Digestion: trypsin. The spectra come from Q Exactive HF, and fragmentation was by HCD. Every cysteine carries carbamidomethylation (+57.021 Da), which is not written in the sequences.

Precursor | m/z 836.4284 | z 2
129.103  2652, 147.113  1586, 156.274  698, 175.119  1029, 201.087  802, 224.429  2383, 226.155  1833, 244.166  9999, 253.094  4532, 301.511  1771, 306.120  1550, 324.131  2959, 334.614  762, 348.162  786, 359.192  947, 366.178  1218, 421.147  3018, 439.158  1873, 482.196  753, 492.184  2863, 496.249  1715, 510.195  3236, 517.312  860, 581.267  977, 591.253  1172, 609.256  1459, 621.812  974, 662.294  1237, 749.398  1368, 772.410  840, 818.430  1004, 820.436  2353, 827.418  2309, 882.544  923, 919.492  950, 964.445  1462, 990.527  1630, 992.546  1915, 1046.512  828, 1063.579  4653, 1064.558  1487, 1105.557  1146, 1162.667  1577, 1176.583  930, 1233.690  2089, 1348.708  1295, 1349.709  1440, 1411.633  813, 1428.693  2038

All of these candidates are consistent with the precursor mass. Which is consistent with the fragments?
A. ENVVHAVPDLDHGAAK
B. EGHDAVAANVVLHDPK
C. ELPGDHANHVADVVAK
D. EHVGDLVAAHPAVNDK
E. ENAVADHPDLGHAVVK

Option B: EGHDAVAANVVLHDPK. A count of matched b and y ions gives 2 for A, 16 for B, 1 for C, 2 for D and 1 for E.

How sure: 99%
Fragment assignments:
y1: 147.113
y2: 244.166
y3: 359.192
y4: 496.249
y9: 992.546
y10: 1063.579
y11: 1162.667
y12: 1233.690
y13: 1348.708
b3: 324.131
b4: 439.158
b5: 510.195
b6: 609.256
b10: 964.445
b12: 1176.583
b14: 1428.693
y1-H2O: 129.103
y2-H2O: 226.155
b3-H2O: 306.120
b4-H2O: 421.147
b5-H2O: 492.184
b6-H2O: 591.253
b7-H2O: 662.294
b14-NH3: 1411.633
a5: 482.196
a6: 581.267
precursor-H2O 2+: 827.418
internal-HD: 253.094
internal-LHD: 366.178
y13 isotope: 1349.709